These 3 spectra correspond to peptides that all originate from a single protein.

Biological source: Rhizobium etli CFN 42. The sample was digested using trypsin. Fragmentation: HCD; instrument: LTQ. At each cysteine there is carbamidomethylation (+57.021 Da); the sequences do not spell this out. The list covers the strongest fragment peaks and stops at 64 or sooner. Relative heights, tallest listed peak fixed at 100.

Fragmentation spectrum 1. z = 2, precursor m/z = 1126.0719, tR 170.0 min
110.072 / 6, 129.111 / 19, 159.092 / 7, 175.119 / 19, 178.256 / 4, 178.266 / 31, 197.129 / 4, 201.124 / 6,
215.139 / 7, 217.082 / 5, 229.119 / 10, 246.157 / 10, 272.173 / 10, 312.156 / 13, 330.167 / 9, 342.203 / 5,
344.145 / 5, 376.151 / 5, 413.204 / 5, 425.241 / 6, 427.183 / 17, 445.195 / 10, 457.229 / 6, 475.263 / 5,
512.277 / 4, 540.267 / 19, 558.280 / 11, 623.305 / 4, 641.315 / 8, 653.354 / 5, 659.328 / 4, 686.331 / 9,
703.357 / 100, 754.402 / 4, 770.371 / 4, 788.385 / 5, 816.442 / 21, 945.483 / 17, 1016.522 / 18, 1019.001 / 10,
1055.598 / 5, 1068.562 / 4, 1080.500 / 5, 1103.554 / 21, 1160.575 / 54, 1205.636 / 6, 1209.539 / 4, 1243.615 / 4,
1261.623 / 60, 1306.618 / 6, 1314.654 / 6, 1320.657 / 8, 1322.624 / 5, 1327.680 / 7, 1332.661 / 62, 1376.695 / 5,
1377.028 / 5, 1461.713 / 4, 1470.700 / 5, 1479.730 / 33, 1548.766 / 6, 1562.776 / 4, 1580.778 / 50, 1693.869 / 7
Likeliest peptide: IDLDTITFATGSAEIPMTQAR
Est. probability: 0.99
Other contenders: none in contention
Peaks accounted for:
110.072 / 6 ?, 129.111 / 19 ?, 159.092 / 7 ?, 175.119 / 19 y1, 178.256 / 4 ?, 178.266 / 31 ?, 197.129 / 4 TI-H2O internal, 201.124 / 6 a2,
215.139 / 7 TI internal, 217.082 / 5 DT internal, 229.119 / 10 b2, 246.157 / 10 y2, 272.173 / 10 ?, 312.156 / 13 LDT-H2O internal, 330.167 / 9 LDT internal, 342.203 / 5 b3,
344.145 / 5 DLD internal, 376.151 / 5 ?, 413.204 / 5 ?, 425.241 / 6 ?, 427.183 / 17 ?, 445.195 / 10 DLDT internal, 457.229 / 6 b4, 475.263 / 5 y4,
512.277 / 4 ?, 540.267 / 19 b5-H2O, 558.280 / 11 b5, 623.305 / 4 ?, 641.315 / 8 ?, 653.354 / 5 b6-H2O, 659.328 / 4 ?, 686.331 / 9 y6-NH3,
703.357 / 100 y6, 754.402 / 4 b7-H2O, 770.371 / 4 ?, 788.385 / 5 ?, 816.442 / 21 y7, 945.483 / 17 y8, 1016.522 / 18 y9, 1019.001 / 10 ?,
1055.598 / 5 ?, 1068.562 / 4 ?, 1080.500 / 5 ?, 1103.554 / 21 y10, 1160.575 / 54 y11, 1205.636 / 6 ?, 1209.539 / 4 ?, 1243.615 / 4 y12-H2O,
1261.623 / 60 y12, 1306.618 / 6 ?, 1314.654 / 6 y13-H2O, 1320.657 / 8 ?, 1322.624 / 5 ?, 1327.680 / 7 ?, 1332.661 / 62 y13, 1376.695 / 5 ?,
1377.028 / 5 ?, 1461.713 / 4 y14-H2O, 1470.700 / 5 ?, 1479.730 / 33 y14, 1548.766 / 6 ?, 1562.776 / 4 y15-H2O, 1580.778 / 50 y15, 1693.869 / 7 y16

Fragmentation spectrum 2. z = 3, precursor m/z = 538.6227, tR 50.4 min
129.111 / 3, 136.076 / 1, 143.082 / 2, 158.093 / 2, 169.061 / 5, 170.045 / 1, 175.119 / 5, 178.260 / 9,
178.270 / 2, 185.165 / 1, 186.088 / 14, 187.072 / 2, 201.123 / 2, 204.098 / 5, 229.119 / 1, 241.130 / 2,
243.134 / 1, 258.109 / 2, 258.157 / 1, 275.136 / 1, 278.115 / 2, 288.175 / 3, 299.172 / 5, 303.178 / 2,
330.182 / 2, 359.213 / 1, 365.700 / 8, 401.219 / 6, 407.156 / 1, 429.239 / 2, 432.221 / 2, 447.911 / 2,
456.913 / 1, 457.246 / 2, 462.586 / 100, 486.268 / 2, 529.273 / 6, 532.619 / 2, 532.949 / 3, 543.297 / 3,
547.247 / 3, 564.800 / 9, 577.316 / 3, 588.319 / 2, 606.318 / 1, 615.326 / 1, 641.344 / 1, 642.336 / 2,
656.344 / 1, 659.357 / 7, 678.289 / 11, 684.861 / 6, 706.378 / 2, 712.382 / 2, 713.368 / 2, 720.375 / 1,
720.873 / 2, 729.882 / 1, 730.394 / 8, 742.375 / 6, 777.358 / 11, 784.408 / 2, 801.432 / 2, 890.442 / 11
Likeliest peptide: LDTRPQFARPEGAR
Est. probability: 0.98
Other contenders: none in contention
Peaks accounted for:
129.111 / 3 ?, 136.076 / 1 ?, 143.082 / 2 ?, 158.093 / 2 y1-NH3, 169.061 / 5 ?, 170.045 / 1 ?, 175.119 / 5 y1, 178.260 / 9 ?,
178.270 / 2 ?, 185.165 / 1 ?, 186.088 / 14 ?, 187.072 / 2 ?, 201.123 / 2 a2, 204.098 / 5 ?, 229.119 / 1 b2, 241.130 / 2 ?,
243.134 / 1 ?, 258.109 / 2 ?, 258.157 / 1 ?, 275.136 / 1 ?, 278.115 / 2 ?, 288.175 / 3 ?, 299.172 / 5 ?, 303.178 / 2 y3,
330.182 / 2 ?, 359.213 / 1 ?, 365.700 / 8 ?, 401.219 / 6 ?, 407.156 / 1 ?, 429.239 / 2 ?, 432.221 / 2 y4, 447.911 / 2 ?,
456.913 / 1 ?, 457.246 / 2 ?, 462.586 / 100 y12³⁺, 486.268 / 2 b4, 529.273 / 6 y5, 532.619 / 2 p-H2O³⁺, 532.949 / 3 p-NH3³⁺, 543.297 / 3 b9²⁺,
547.247 / 3 ?, 564.800 / 9 y10²⁺, 577.316 / 3 ?, 588.319 / 2 ?, 606.318 / 1 ?, 615.326 / 1 ?, 641.344 / 1 ?, 642.336 / 2 ?,
656.344 / 1 b11²⁺, 659.357 / 7 ?, 678.289 / 11 ?, 684.861 / 6 b12²⁺, 706.378 / 2 ?, 712.382 / 2 ?, 713.368 / 2 ?, 720.375 / 1 b13²⁺,
720.873 / 2 b13²⁺ M+1, 729.882 / 1 ?, 730.394 / 8 ?, 742.375 / 6 y13-NH3²⁺, 777.358 / 11 ?, 784.408 / 2 ?, 801.432 / 2 ?, 890.442 / 11 ?

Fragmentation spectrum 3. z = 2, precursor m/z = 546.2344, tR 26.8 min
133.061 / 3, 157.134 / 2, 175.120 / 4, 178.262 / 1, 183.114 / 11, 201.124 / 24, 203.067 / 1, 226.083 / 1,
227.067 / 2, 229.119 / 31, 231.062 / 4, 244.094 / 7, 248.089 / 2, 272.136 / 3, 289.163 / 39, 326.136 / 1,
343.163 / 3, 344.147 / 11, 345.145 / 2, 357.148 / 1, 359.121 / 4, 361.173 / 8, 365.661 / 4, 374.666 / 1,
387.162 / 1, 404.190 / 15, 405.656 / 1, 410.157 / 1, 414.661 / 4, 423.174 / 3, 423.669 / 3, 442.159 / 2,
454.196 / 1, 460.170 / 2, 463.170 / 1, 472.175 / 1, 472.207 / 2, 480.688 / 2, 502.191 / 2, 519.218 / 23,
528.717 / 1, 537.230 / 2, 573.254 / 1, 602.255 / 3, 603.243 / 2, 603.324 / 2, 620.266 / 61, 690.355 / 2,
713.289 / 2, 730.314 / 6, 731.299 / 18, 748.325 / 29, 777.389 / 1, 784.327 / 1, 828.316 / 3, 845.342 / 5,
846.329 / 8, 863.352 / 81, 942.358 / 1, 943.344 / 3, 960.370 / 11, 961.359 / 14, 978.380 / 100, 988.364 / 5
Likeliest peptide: IDDQTDDNR
Est. probability: 0.99
Other contenders: none in contention
Peaks accounted for:
133.061 / 3 ?, 157.134 / 2 ?, 175.120 / 4 y1, 178.262 / 1 ?, 183.114 / 11 ?, 201.124 / 24 a2, 203.067 / 1 DD-CO internal, 226.083 / 1 ?,
227.067 / 2 ?, 229.119 / 31 b2, 231.062 / 4 DD internal, 244.094 / 7 DQ internal, 248.089 / 2 ?, 272.136 / 3 y2-NH3, 289.163 / 39 y2, 326.136 / 1 b3-H2O,
343.163 / 3 ?, 344.147 / 11 b3, 345.145 / 2 ?, 357.148 / 1 ?, 359.121 / 4 DDQ internal, 361.173 / 8 ?, 365.661 / 4 y6-H2O²⁺, 374.666 / 1 y6²⁺,
387.162 / 1 y3-NH3, 404.190 / 15 y3, 405.656 / 1 ?, 410.157 / 1 ?, 414.661 / 4 ?, 423.174 / 3 y7-H2O²⁺, 423.669 / 3 y7-NH3²⁺, 442.159 / 2 ?,
454.196 / 1 b4-H2O, 460.170 / 2 DDQT internal, 463.170 / 1 ?, 472.175 / 1 ?, 472.207 / 2 b4, 480.688 / 2 y8-H2O²⁺, 502.191 / 2 y4-NH3, 519.218 / 23 y4,
528.717 / 1 ?, 537.230 / 2 p-H2O²⁺, 573.254 / 1 b5, 602.255 / 3 y5-H2O, 603.243 / 2 y5-NH3, 603.324 / 2 ?, 620.266 / 61 y5, 690.355 / 2 ?,
713.289 / 2 ?, 730.314 / 6 y6-H2O, 731.299 / 18 y6-NH3, 748.325 / 29 y6, 777.389 / 1 ?, 784.327 / 1 ?, 828.316 / 3 ?, 845.342 / 5 y7-H2O,
846.329 / 8 y7-NH3, 863.352 / 81 y7, 942.358 / 1 ?, 943.344 / 3 ?, 960.370 / 11 y8-H2O, 961.359 / 14 y8-NH3, 978.380 / 100 y8, 988.364 / 5 ?

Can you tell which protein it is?
Outer membrane protein, OmpA family (RHE_CH02417, Q2K7J1).

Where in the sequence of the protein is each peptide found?
LDTRPQFARPEGAR (441-454), IDDQTDDNR (455-463), IDLDTITFATGSAEIPMTQAR (616-636).

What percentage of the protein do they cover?
44/738 residues (6%).